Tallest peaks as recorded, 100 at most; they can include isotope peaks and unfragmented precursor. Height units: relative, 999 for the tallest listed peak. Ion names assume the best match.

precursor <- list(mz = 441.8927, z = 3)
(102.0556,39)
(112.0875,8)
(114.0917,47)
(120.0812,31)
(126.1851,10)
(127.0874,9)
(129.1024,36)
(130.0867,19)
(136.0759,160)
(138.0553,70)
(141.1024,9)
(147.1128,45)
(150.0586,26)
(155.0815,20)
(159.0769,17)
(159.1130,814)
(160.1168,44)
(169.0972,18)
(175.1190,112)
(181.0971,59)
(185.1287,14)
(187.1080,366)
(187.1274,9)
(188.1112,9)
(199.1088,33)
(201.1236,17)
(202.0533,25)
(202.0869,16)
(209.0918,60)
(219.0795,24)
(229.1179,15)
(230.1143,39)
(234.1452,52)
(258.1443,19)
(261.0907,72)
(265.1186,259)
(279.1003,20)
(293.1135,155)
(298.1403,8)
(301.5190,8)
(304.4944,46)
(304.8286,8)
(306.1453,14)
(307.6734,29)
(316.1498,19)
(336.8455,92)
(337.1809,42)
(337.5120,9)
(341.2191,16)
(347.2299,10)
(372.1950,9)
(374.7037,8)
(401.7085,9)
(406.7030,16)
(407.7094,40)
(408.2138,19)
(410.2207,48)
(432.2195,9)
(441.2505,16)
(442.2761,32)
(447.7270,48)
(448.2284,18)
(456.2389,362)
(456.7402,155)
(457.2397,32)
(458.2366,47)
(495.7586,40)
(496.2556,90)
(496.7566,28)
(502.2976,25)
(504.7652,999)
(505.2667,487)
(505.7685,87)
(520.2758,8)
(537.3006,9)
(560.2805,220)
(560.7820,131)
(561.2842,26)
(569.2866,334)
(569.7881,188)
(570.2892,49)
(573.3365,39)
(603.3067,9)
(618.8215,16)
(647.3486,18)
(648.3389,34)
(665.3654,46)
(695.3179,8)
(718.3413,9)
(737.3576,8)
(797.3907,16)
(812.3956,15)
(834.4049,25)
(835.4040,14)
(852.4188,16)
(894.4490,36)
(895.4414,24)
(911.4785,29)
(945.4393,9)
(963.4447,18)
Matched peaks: 175.12 is y1, 181.10 is y3++, 458.24 is y4, 307.67 is y5++, 372.20 is y6++, 407.71 is y7++, 911.48 is y8, 456.24 is y8++, 504.77 is y9++, 336.85 is y9+++, 569.29 is y10++, 618.82 is y11++, 187.11 is b2, 316.15 is b3, 797.39 is y7-NH3, 894.45 is y8-NH3, 447.73 is y8-NH3++, 495.76 is y9-H2O++, 496.26 is y9-NH3++, 560.28 is y10-H2O++, 169.10 is b2-H2O, 298.14 is b3-H2O, 159.11 is a2, 127.09 is internal PG-CO, 155.08 is internal PG, 201.12 is internal VE-CO, 229.12 is internal VE, 102.06 is imm E, 112.09 is imm R-NH3, 160.12 is a2 M+1, 188.11 is b2 M+1, 337.18 is y9+++ M+1, 337.51 is y9+++ M+2, 408.21 is y7++ M+1, 448.23 is y8-NH3++ M+1, 456.74 is y8++ M+1, 457.24 is y8++ M+2, 496.76 is y9-NH3++ M+1, 505.27 is y9++ M+1, 505.77 is y9++ M+2, 560.78 is y10-H2O++ M+1, 561.28 is y10-H2O++ M+2, 569.79 is y10++ M+1, 570.29 is y10++ M+2
Assignment: SVEPPAERPGER
Probability: 99%
Close rivals: n/a
Modified residues: none
Elemental formula: C55H90N18O20
Monoisotopic mass: 1322.6579 Da
Intensity explained: 74%
Bonds covered: 10 of 11
Taxon: Gallus gallus

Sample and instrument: Conditions of this sample: organism: Gallus gallus; fraction: high-pH fraction 7. The enzyme used for digestion was trypsin. Measured on Q Exactive (HCD).